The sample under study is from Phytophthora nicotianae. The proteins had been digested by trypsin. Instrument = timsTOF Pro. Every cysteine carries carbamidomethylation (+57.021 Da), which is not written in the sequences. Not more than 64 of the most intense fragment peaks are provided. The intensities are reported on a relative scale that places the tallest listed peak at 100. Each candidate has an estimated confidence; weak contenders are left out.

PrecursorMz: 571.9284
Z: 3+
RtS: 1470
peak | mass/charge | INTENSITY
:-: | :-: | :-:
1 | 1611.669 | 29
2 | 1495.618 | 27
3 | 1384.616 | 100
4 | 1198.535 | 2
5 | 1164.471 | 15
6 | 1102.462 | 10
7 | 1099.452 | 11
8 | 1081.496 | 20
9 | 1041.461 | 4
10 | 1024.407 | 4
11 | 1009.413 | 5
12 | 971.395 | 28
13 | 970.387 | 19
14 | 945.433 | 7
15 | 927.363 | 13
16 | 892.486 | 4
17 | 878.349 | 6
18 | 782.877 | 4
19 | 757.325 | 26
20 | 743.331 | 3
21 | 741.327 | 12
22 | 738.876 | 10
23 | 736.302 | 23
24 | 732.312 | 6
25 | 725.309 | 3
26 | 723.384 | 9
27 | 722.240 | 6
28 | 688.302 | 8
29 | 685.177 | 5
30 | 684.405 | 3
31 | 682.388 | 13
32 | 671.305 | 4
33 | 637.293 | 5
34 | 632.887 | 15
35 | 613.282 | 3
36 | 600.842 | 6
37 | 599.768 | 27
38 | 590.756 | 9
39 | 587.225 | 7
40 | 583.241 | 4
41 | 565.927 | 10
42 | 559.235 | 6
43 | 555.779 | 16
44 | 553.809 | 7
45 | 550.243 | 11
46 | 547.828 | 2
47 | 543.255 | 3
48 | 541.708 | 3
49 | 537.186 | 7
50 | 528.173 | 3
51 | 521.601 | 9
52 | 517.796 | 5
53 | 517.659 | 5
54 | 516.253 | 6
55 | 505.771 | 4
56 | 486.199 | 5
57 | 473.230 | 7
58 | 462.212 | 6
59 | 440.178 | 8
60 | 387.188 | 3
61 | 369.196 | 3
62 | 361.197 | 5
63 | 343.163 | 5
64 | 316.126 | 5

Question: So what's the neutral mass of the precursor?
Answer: By the relation M = (m/z − 1.00728) × 3, M is 1712.763 Da.

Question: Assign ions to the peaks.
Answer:
361.197	y2
613.282	y4
971.395	y7
486.199	y7 2+
1099.452	y8
1198.535	y9
599.768	y9 2+
1384.616	y10
757.325	y11 2+
516.253	b4
725.309	y5-NH3
541.708	y8-NH3 2+
590.756	y9-H2O 2+
1495.618	y11-H2O
565.927	precursor-H2O 3+
343.163	VQD internal
543.255	EWVQ internal

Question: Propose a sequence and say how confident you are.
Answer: SIEWVQDNEHDWR, 0.99

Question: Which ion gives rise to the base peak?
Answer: The identity of the m/z 1384.616 peak is y10: the last 10 residues (WVQDNEHDWR), charge 1+.

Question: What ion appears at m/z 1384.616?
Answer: m/z 1384.616 is y10: the last 10 residues (WVQDNEHDWR), charge 1+.